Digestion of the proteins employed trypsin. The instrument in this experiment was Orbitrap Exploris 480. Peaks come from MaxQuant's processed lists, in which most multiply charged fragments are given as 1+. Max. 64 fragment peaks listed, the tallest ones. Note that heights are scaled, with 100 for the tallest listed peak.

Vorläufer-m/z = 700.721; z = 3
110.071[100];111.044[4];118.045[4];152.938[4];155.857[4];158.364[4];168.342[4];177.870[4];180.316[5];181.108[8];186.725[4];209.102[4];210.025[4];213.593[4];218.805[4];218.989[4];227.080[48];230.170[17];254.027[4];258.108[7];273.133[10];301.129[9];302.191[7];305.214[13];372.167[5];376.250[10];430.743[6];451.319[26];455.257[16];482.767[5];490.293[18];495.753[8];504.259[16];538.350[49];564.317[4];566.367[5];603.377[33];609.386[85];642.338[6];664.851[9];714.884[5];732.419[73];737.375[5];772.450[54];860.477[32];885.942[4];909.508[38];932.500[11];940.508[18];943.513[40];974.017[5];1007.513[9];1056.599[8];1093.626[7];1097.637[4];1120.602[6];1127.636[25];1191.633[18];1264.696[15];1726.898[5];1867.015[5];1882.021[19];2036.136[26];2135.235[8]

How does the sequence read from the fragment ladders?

With m/z 700.721 and charge 3+, the precursor has a neutral mass of 2099.141 Da.

y series from the C-terminal end, starting value H2O + H+ (19.018):
y1 451.319: +432.301 = K(+304.21)
y2 538.350: +87.031 = S
y3 609.386: +71.036 = A
y4 772.450: +163.064 = Y
y5 909.508: +137.058 = H
y7 1093.626: +184.118 = tentatively A + L/I, order unknown
Step from the last y ion to MH+: 1006.52 = residues left unassigned

b ladder as read from the N-terminus, with a proton (1.007) as the base:
b1 376.250: +375.243 = A with the terminal +304.21
b2 490.293: +114.043 = N
b3 603.377: +113.084 = L/I
b4 732.419: +129.042 = E
b5 860.477: +128.058 = Q
b6 1007.513: +147.036 = M(+15.99)
b7 1120.602: +113.089 = L/I
b8 1191.633: +71.031 = A

Peptide: [+304.2071]-ANLEQM[+15.9949]LAHYASK[+304.2071] | calculated mass: 2099.133 Da. The steps do not tell L from I, so the letters chosen there are not shown by the ladders.

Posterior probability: 0.99
Fragment assignments:
m/z 110.071: imm. H
m/z 609.386: y3
m/z 732.419: b4
m/z 772.450: y4
m/z 538.350: y2
m/z 943.513: b6-CH4SO
m/z 909.508: y5
m/z 603.377: b3
m/z 860.477: b5
m/z 451.319: y1
m/z 1127.636: b8-CH4SO
m/z 1191.633: b8
m/z 490.293: b2
m/z 455.257: y5²⁺
m/z 1264.696: b9-CH4SO
m/z 305.214: tag ion
m/z 273.133: int. HY-CO
m/z 376.250: b1
m/z 664.851: b9²⁺
m/z 301.129: int. HY
m/z 1007.513: b6
m/z 1056.599: b7-CH4SO
m/z 181.108: int. AH-CO
m/z 258.108: int. EQ
m/z 1093.626: y7
m/z 1120.602: b7
m/z 737.375: b10-H2O²⁺
m/z 372.167: int. AHY
m/z 209.102: int. AH